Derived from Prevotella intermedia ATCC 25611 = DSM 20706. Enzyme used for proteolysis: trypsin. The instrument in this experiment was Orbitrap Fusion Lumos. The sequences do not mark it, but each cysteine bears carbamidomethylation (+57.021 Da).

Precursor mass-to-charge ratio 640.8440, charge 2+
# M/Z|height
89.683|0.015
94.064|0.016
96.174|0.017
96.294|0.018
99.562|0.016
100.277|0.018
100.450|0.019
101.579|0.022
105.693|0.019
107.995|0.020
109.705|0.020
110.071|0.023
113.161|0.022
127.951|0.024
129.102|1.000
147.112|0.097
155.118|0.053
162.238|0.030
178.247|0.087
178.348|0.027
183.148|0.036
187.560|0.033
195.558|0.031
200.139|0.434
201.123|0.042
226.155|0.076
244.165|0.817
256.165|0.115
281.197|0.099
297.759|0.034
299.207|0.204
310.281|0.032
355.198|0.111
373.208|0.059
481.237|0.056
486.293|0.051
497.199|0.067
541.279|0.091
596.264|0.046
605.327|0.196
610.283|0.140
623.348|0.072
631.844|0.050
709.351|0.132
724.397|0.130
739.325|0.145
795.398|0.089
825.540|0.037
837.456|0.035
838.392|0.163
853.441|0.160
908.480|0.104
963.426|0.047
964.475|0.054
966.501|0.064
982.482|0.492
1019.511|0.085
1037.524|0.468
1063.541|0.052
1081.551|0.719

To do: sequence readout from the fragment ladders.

Converting the precursor at m/z 640.8440 (2+) to neutral mass gives 1279.673 Da.

Reading the y ions from the C-terminus, with water plus a proton (19.018) as the start:
y1 147.112: +128.094 = K
y2 244.165: +97.053 = P
y3 373.208: +129.043 = E
y4 486.293: +113.085 = L/I
y5 623.348: +137.055 = H
y6 724.397: +101.049 = T
y7 853.441: +129.044 = E
y8 982.482: +129.041 = E
y9 1081.551: +99.069 = V
Remaining mass between the last y ion and MH+: 199.13 = a gap consistent with A + K

Reading from the N-terminal end, the b series starts at a proton (1.007):
b2 200.139: +199.132 = a gap consistent with A + K
b3 299.207: +99.068 = V
b ion 795.398: +496.191 = a gap, left open
b ion 908.480: +113.082 = L/I
b ion 1037.524: +129.044 = E
What remains between the final b ion and the whole peptide (MH+, less water)? 225.15 = a gap consistent with K + P

These steps get as far as [199.132 Da]VEETHLEPK, leaving the gaps open. Mass does not tell L from I, so L stands for either.

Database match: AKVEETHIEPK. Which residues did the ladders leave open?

The gap of 199.132 is AK, calculated 199.132.
Total: 1279.677 Da calculated, 1279.673 Da from the precursor.

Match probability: 0.99
Interpreted peaks: y1-H2O 129.102; y2 244.165; y9 1081.551; y8 982.482; b9 1037.524; b2 200.139; b3 299.207; y10++ 605.327; y7 853.441; y6 724.397; y3-H2O 355.198; b8 908.480; b3-H2O 281.197; y1 147.112; y9++ 541.279; b7 795.398; b9-H2O 1019.511; y2-H2O 226.155; y5 623.348; int. EETH 497.199; y3 373.208; int. ETHI 481.237; y8-H2O 964.475; y9-H2O 1063.541; y4 486.293; prec-H2O++ 631.844; H immonium 110.071